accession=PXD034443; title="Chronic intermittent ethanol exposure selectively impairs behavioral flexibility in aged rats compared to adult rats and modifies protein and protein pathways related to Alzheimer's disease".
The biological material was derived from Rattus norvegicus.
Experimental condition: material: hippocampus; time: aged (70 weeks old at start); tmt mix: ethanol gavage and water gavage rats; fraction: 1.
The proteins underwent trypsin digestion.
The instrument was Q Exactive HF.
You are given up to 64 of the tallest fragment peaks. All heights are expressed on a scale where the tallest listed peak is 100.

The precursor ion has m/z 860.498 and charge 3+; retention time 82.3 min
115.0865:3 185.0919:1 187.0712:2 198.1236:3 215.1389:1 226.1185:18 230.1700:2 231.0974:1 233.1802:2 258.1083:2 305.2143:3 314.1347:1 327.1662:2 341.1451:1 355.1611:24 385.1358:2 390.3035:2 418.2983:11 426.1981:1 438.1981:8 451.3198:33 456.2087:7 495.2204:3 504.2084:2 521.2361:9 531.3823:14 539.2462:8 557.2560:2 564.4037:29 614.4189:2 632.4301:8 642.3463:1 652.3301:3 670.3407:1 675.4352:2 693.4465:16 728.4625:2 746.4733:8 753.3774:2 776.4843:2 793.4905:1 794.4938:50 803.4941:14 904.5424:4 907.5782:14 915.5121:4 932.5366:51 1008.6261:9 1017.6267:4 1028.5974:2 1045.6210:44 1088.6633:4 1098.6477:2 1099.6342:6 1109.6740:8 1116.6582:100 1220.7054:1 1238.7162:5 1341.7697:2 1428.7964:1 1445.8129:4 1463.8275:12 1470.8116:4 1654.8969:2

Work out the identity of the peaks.
GE internal = 187.0712 | PQ-CO internal = 198.1236 | IT internal = 215.1389 | PQ internal = 226.1185 | ET internal = 231.0974 | QE internal = 258.1083 | whole tag = 305.2143 | PQE internal = 355.1611 | a1 = 390.3035 | b1 = 418.2983 | APQE internal = 426.1981 | y1 = 451.3198 | PQET internal = 456.2087 | b2 = 531.3823 | PQETT internal = 557.2560 | y2 = 564.4037 | b3-H2O = 614.4189 | b3 = 632.4301 | PQETTI internal = 670.3407 | y3-H2O = 675.4352 | y3 = 693.4465 | b4-H2O = 728.4625 | b4 = 746.4733 | y4-H2O = 776.4843 | y4 = 794.4938 | b5 = 803.4941 | a6 = 904.5424 | y5 = 907.5782 | b6-NH3 = 915.5121 | b6 = 932.5366 | y6 = 1008.6261 | a7 = 1017.6267 | b7-NH3 = 1028.5974 | b7 = 1045.6210 | a8 = 1088.6633 | b8-H2O = 1098.6477 | b8-NH3 = 1099.6342 | y7 = 1109.6740 | b8 = 1116.6582 | y8-H2O = 1220.7054 | y8 = 1238.7162 | b10 = 1341.7697 | y10-H2O = 1445.8129 | y10 = 1463.8275 | b11 = 1470.8116 | b13-H2O = 1654.8969

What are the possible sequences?
(tmtpro)-IITNGELAPQETTITEIK(tmtpro) - 0.99

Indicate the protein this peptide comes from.
Adenylate kinase 5 (Ak5, A0A8I6GL77), residues 242 to 259.

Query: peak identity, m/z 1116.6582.
What appears at m/z 1116.6582 is b8, namely the first 8 residues (IITNGELA), charge 1+.